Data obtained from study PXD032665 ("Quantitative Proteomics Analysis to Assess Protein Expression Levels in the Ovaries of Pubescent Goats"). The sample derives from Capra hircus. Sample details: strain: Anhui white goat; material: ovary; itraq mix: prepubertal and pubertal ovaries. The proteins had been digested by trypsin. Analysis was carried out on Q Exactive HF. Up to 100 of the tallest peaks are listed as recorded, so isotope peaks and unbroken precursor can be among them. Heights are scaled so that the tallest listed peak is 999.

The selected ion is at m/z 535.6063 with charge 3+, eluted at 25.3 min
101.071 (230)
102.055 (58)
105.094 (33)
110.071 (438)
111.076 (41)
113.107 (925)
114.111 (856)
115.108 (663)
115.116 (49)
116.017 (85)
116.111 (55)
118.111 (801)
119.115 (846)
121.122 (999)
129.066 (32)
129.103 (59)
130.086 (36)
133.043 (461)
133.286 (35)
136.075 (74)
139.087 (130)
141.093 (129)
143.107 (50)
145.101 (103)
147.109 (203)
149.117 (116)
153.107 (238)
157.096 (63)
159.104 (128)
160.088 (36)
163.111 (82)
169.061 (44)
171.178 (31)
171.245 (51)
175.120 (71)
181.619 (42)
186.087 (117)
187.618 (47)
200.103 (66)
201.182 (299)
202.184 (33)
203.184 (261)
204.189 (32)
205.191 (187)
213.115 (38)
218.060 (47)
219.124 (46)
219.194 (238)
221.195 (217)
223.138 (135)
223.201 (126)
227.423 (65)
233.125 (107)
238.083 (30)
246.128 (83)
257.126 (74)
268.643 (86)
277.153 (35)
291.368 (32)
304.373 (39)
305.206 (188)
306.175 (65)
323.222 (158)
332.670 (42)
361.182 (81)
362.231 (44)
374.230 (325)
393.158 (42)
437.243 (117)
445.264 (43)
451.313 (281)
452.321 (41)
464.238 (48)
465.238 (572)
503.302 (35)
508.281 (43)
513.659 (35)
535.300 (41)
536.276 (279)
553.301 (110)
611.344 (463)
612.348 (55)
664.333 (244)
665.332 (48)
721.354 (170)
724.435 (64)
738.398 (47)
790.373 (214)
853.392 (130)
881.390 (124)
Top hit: (itraq8)-C(cam)AQGC(cam)IC(cam)K(itraq8)
Confidence in the match: 99%
PTMs: an iTRAQ 8-plex tag on the N-terminus, carbamidomethylation on C1, carbamidomethylation on C5, carbamidomethylation on C7 and an iTRAQ 8-plex tag on K8
Molecular formula: C51[13C]14H113N19[15N]2O19S3
Precursor error: -7.7 ppm
Bond coverage: 6 of 7
Measured neutral mass: 1603.797 Da
Fragment annotation:
101.071 → imm Q
113.107 → reporter ion
114.111 → reporter ion
115.108 → reporter ion
115.116 → reporter ion
116.111 → reporter ion
118.111 → reporter ion
119.115 → reporter ion
121.122 → reporter ion
133.043 → imm C(cam)
306.175 → y2++
437.243 → a1
451.313 → y1
452.321 → y1 isotope
465.238 → b1
508.281 → a2
611.344 → y2
612.348 → y2 isotope
664.333 → b3
665.332 → b3 isotope
721.354 → b4
724.435 → y3
853.392 → a5
881.390 → b5